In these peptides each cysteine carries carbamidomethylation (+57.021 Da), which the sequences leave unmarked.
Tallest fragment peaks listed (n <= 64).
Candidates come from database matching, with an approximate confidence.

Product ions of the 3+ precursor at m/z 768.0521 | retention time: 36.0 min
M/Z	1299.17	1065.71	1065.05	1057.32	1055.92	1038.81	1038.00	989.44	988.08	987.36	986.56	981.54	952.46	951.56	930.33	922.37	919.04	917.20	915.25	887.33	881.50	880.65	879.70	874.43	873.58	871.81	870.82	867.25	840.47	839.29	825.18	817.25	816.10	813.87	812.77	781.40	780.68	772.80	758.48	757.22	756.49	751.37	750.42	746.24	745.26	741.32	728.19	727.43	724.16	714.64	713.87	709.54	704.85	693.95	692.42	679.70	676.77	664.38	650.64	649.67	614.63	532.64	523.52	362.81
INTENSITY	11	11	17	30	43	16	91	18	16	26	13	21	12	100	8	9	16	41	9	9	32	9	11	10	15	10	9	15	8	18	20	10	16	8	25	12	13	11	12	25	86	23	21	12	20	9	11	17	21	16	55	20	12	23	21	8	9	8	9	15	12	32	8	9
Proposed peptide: QVLEAIQHYYAFDNANIHR, probability 99%
Modified residues: none | Calculated monoisotopic mass: 2301.1291 Da | Share of listed intensity explained: 28% | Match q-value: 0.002 | Organism: Trichococcus patagoniensis | Observed mass: 2301.134 Da | Order not fixed by the main ion series: Q1-V2, I6-Y10, A11-F12, N14-R19
Assignments: 1038.00 [y17++], 1055.92 [b18-NH3++ or b18-H2O++], 917.20 [y15++], 532.64 [b9-H2O++], 881.50 [y14++], 1057.32 [y9], 692.42 [y11++ or y17+++], 724.16 [y6], 981.54 [y16++], 839.29 [y7], 840.47 [y7 M+1]

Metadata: Taxon: Trichococcus patagoniensis. Sample conditions: strain: DSM 18806T; material: cells; treatment: growth at 30 °C; extract: French press lysate, in-gel tryptic digest; fraction: gel slice b. Protein cleavage by trypsin. Fragment spectra were generated by CID and measured on LTQ Orbitrap. Fragment masses are of low resolution, good to about 0.5 m/z.